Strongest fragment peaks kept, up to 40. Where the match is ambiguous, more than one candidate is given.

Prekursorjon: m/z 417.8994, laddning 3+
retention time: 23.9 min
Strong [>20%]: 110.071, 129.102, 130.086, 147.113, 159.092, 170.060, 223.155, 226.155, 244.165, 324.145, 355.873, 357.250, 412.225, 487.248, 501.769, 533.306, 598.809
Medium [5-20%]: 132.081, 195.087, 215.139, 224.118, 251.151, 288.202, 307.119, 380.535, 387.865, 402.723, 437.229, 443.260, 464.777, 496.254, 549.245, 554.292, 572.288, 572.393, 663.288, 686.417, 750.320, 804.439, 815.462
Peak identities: 147.11 -> y1 +K, 244.17 -> y2 +P, 357.25 -> y3 +L, 686.42 -> y6 +NSK, 815.46 -> y7 +E, 464.78 -> y8²⁺ +I, 533.31 -> y9²⁺ +H, 355.87 -> y9³⁺, 324.15 -> b2 +WH, 437.23 -> b3 +I, 129.10 -> y1-H2O, 130.09 -> y1-NH3, 226.16 -> y2-H2O, 663.29 -> b5-NH3, 750.32 -> b6-NH3, 496.25 -> b8-NH3²⁺, 412.23 -> prec-NH3³⁺, 223.16 -> internal HI-CO, 251.15 -> internal HI, 443.26 -> internal NSKL, 110.07 -> H immonium, 159.09 -> W immonium
Sequence: WHIENSKLPK
Estimated confidence: firm, 99%
Mods: none
Calculated monoisotopic mass: 1250.6772 Da
Stretches of unproven order: N5-K7

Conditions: Sample conditions: run type: standard. Fragmentation was done with HCD. Material: synthetic peptides.